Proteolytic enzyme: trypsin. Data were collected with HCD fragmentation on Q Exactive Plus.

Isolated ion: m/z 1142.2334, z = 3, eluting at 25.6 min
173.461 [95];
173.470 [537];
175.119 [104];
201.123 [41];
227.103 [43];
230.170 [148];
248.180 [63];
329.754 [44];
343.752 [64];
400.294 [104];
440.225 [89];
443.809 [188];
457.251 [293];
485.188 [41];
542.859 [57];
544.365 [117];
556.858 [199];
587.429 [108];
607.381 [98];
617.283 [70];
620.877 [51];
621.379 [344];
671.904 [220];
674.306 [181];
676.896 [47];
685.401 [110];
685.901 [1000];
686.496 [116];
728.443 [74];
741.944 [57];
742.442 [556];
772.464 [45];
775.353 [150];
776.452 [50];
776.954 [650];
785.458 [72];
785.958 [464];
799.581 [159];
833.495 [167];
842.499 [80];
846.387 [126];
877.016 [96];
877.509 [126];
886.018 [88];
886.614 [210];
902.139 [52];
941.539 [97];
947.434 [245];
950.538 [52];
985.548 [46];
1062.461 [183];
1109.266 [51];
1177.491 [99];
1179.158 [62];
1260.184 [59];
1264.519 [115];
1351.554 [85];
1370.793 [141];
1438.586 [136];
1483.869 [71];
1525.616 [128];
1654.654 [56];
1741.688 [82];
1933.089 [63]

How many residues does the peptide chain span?
It has 28 residues.

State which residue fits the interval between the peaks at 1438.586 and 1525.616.
Spacing 87.030 -> serine (S), residue mass 87.032.

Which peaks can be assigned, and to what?
175.119: y1 | 201.123: int. LS | 227.103: int. PE | 230.170: cleaved tag | 343.752: b2^2 | 400.294: b3^2 | 440.225: y4-NH3 | 443.809: b4^2 | 457.251: y4 | 485.188: int. PEEE | 556.858: b6^2 | 587.429: b1 | 617.283: y5 | 621.379: b7^2 | 674.306: y6 | 676.896: b8-H2O^2 | 685.901: b8^2 | 686.496: b2 | 742.442: b9^2 | 775.353: y7 | 776.954: b10-H2O^2 | 785.958: b10^2 | 799.581: b3 | 833.495: b11-H2O^2 | 842.499: b11^2 | 846.387: y8 | 877.016: b12-H2O^2 | 877.509: b12-NH3^2 | 886.018: b12^2 | 886.614: b4 | 941.539: b13-H2O^2 | 947.434: y9 | 950.538: b13^2 | 985.548: b14-NH3^2 | 1062.461: y10 | 1177.491: y11 | 1264.519: y12 | 1351.554: y13 | 1370.793: b8 | 1438.586: y14 | 1483.869: b9 | 1525.616: y15 | 1654.654: y16 | 1741.688: y17

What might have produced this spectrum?
(+229.16)-K(+229.16)VLSPEEELSLSESSSSDDTATGC(+57.02)PGQR
Assignment confidence: 99%
Not ruled out: none in contention

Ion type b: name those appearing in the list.
b1, b2, b3, b4, b6, b7, b8, b9, b10, b11, b12 and b13.

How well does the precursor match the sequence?
The m/z calculates to 1142.2312, so the error is +1.9 ppm.

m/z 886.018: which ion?
m/z 886.018 is assigned as b12^2, that is, the first 12 residues (KVLSPEEELSLS), charge 2+.

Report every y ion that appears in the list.
y1, y4, y5, y6, y7, y8, y9, y10, y11, y12, y13, y14, y15, y16 and y17.